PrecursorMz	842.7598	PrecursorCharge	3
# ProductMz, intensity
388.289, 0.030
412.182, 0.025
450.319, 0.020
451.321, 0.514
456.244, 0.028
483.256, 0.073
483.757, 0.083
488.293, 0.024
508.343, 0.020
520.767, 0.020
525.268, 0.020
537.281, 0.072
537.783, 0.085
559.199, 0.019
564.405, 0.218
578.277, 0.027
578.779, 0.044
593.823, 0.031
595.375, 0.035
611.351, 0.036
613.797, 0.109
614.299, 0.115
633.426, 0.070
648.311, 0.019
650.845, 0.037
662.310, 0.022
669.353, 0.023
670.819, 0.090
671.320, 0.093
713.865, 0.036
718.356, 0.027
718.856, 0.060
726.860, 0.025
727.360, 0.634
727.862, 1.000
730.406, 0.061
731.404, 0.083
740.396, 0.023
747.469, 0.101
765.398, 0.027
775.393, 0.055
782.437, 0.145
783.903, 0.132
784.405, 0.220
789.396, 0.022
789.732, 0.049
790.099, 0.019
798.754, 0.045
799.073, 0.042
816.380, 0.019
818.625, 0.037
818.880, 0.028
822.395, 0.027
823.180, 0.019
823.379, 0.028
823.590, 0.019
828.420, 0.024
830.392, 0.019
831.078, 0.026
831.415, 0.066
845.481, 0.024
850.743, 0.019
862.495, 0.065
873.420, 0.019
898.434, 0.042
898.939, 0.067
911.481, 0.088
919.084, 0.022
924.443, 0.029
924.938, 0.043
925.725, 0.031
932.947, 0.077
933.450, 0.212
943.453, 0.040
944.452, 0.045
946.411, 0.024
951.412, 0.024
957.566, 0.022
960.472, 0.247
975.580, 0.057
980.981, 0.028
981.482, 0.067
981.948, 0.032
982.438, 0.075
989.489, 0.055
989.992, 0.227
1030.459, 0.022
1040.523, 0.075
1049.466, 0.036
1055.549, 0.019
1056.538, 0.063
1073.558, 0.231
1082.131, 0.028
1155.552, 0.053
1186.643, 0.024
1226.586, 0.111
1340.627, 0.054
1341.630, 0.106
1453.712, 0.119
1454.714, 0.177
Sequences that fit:
#1 [+304.2071]-YNSIEEDANILDNS[+79.9663]LK[+304.2071] 0.99
Modified residues: a TMTpro tag on the N-terminus, phosphorylation on S14 and a TMTpro tag on K16; Formula: C94[13C]14H175N22[15N]4O40P; Theoretical neutral mass: 2525.2548 Da; Matched intensity: 37%; Backbone bonds with an ion: 12 of 15; Taxon: Plasmodium falciparum
Marked peaks: y1 451.321, y2 564.405, y3 731.404, y5 960.472, y6 1073.558, y6 2+ 537.281, y7 1186.643, y7 2+ 593.823, y8 2+ 650.845, b3 669.353, b4 782.437, b5 911.481, b6 1040.523, b7 1155.552, b8 1226.586, b9 1340.627, b10 1453.712, y3-H3PO4 633.426, y4-H3PO4 747.469, y4-NH3 828.420, y5-H3PO4 862.495, y5-NH3 943.453, y6-H3PO4 975.580, y6-H2O 1055.549, y6-NH3 1056.538, y6-H3PO4 2+ 488.293, internal NILD 456.244, y6 2+ isotope 537.783, y5-NH3 isotope 944.452, b10 isotope 1454.714

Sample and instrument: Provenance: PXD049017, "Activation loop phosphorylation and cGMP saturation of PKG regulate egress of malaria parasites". The sample was prepared from Plasmodium falciparum 3D7. Digestion was done with trypsin. Acquired on Orbitrap Eclipse with CID.